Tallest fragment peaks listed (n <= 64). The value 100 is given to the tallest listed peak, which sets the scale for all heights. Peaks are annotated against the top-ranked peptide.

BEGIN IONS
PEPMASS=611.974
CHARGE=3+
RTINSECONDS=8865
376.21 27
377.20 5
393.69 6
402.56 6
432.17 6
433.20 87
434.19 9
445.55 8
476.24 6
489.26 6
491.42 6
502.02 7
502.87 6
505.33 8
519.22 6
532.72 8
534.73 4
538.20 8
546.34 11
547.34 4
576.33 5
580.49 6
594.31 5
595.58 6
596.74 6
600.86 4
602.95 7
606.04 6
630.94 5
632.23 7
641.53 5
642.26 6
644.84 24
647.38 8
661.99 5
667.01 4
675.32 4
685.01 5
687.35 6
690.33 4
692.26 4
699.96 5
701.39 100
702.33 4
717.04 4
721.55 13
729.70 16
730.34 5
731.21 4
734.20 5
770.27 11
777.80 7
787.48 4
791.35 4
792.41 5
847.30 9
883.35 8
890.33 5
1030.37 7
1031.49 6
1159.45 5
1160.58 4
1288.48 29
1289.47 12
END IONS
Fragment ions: [(376.21, "y1 +K[TMT6plex]"), (433.20, "y2 +G"), (546.34, "y3 +L"), (675.32, "y4 +E"), (476.24, "y6++ +FE"), (532.72, "y7++ +L"), (642.26, "b5"), (770.27, "b6 +Q"), (883.35, "b7 +L"), (1030.37, "b8 +F"), (1159.45, "b9 +E"), (1288.48, "b10 +E"), (644.84, "b10++"), (701.39, "b11++ +L"), (729.70, "b12++ +G"), (377.20, "y1 M+1"), (434.19, "y2 M+1"), (547.34, "y3 M+1"), (1031.49, "b8 M+1"), (1160.58, "b9 M+1"), (1289.47, "b10 M+1")]
Suggested sequence: FTDDYQLFEELGK[TMT6plex]
Match probability: 99%
Modified residues: a TMT 6/10/11-plex tag on K13; Calculated monoisotopic mass: 1832.9035 Da; Bond coverage: 8 of 12; Protein match: Calcium/calmodulin-dependent protein kinase type II subunit gamma (CAMK2G, Q13555); Residues: 10-22; Species: Homo sapiens; Precursor neutral mass: 1832.900 Da; Order not fixed by the main ion series: F1-Y5

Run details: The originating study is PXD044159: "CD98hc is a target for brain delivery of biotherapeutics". Species of origin: Homo sapiens. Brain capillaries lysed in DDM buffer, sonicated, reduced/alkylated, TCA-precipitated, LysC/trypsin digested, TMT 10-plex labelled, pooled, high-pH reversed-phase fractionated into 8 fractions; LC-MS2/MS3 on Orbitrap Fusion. The digestion used trypsin. Instrument: Orbitrap Fusion (fragmentation by CID). Fragment tolerance: 0.5 m/z.